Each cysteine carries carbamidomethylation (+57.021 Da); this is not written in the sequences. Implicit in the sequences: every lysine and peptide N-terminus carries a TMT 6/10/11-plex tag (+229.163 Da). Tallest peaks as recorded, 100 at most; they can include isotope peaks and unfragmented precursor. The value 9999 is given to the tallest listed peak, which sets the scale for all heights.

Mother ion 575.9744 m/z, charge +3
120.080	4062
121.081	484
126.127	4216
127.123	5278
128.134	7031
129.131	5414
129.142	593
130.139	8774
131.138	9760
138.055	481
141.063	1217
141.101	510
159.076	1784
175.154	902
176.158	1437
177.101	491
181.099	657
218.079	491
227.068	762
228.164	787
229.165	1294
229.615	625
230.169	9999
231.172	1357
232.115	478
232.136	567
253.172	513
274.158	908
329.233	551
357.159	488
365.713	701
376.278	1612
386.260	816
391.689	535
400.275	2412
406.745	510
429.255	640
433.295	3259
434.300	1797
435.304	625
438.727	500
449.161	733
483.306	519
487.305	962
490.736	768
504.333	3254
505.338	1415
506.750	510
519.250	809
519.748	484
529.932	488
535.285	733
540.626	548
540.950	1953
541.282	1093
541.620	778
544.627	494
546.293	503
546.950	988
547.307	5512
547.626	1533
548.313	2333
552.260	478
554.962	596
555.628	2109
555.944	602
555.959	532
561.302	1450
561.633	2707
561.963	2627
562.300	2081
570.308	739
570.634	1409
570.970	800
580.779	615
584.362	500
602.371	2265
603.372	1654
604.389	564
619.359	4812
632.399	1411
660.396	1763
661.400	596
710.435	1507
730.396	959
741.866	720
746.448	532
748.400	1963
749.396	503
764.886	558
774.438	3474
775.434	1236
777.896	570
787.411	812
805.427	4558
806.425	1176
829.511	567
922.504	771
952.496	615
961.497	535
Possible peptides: {"VAM(ox)INFGEDAGK": "90%"}
Calculated monoisotopic mass: 1724.9173 Da
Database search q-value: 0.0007
Order taken from the database: none
Annotation: 376.278 -> y1 | 433.295 -> y2 | 504.333 -> y3 | 619.359 -> y4 | 748.400 -> y5 | 805.427 -> y6 | 952.496 -> y7 | 329.233 -> b1 | 400.275 -> b2 | 547.307 -> b3 | 660.396 -> b4 | 774.438 -> b5 | 487.305 -> y3-NH3 | 730.396 -> y5-H2O | 787.411 -> y6-H2O | 710.435 -> b5-CH4SO | 961.497 -> b7-NH3 | 632.399 -> a4 | 570.308 -> prec-NH3+++ | 120.080 -> imm(F) | 230.169 -> cleaved tag | 126.127 -> reporter | 127.123 -> reporter | 128.134 -> reporter | 129.131 -> reporter | 129.142 -> reporter | 130.139 -> reporter | 131.138 -> reporter | 231.172 -> cleaved tag iso1 | 434.300 -> y2 iso1 | 435.304 -> y2 iso2 | 505.338 -> y3 iso1 | 548.313 -> b3 iso1 | 661.400 -> b4 iso1 | 806.425 -> y6 iso1

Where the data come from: The sample: organism: Haematococcus pluvialis; material: extracellular vesicles from culture medium; treatment: high light (350 µmol/m2/s) and sodium acetate (45 mM) stress; extract: exosome protein extraction kit, tryptic peptides; method: TMT labelling, HPLC fractionation, LC-MS/MS. The sample was digested using trypsin.